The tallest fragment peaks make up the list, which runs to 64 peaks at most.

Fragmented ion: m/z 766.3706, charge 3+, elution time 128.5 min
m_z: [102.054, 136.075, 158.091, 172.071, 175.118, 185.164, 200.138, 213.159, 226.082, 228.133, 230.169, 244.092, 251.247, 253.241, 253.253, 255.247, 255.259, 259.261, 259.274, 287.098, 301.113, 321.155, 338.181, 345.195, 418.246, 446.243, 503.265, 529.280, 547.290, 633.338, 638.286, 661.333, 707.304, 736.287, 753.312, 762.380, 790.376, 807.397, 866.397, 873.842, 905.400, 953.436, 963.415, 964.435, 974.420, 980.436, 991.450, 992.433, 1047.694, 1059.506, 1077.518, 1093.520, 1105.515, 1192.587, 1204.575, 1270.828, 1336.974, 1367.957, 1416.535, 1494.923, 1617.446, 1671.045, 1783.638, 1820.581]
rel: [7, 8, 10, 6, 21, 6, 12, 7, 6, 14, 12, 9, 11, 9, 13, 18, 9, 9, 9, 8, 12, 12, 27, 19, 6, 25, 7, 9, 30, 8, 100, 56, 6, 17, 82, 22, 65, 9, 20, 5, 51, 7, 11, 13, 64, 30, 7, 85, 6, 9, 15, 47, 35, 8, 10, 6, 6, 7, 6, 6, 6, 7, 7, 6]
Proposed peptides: {"[TMT6plex]-DTTNEN[Deamidated]SLVLNIN[Deamidated]GNEYR": "firm, 99%"}
Modifications: a TMT 6/10/11-plex tag on the N-terminus, deamidation on N6 and deamidation on N13
Molecular formula: C93[13C]4H154N25[15N]O38
Monoisotopic mass: 2296.1022 Da
Error: -5.3 ppm
Source protein: Vitellinogen open beta-sheet domain-containing protein (MGAL_10B011716, A0A8B6HL13)
Residues: 1041-1058
Measured neutral mass: 2296.090 Da
Residues whose order the peaks leave open: G14-E16
Annotation: 175.12 y1+ +R, 338.18 y2+ +Y, 638.29 y5+ +GNE, 753.31 y6+ +N[Deamidated], 866.40 y7+ +I, 980.44 y8+ +N, 1093.52 y9+ +L, 1192.59 y10+ +V, 345.20 b1+ +[TMT6plex]-D, 446.24 b2+ +T, 547.29 b3+ +T, 661.33 b4+ +N, 790.38 b5+ +E, 905.40 b6+ +N[Deamidated], 992.43 b7+ +S, 1105.52 b8+ +L, 1204.58 b9+ +V, 158.09 y1-NH3+, 321.16 y2-NH3+, 736.29 y6-NH3+, 963.42 y8-NH3+, 529.28 b3-H2O+, 974.42 b7-H2O+, 418.25 a2+, 633.34 a4+, 762.38 a5+, 964.44 a7+, 1077.52 a8+, 172.07 GN internal, 185.16 LV-CO internal, 200.14 LN-CO internal, 213.16 LV internal, 226.08 NE-H2O internal, 228.13 LN internal, 244.09 NE internal, 287.10 N[Deamidated]GN internal, 301.11 GNE internal, 102.05 Imm-E, 136.08 Imm-Y, 230.17 cleaved tag

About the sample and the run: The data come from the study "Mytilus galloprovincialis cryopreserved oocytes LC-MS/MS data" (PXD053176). Sample origin: Mytilus galloprovincialis. Sample details: material: oocytes; multiplexed conditions: seawater control, DMSO 1.5 M, ethylene glycol 1.5 M, each cryoprotectant with flash freezing or monitored slow freezing; fraction: 1. For digestion, trypsin was used. The data come from LTQ Orbitrap Elite.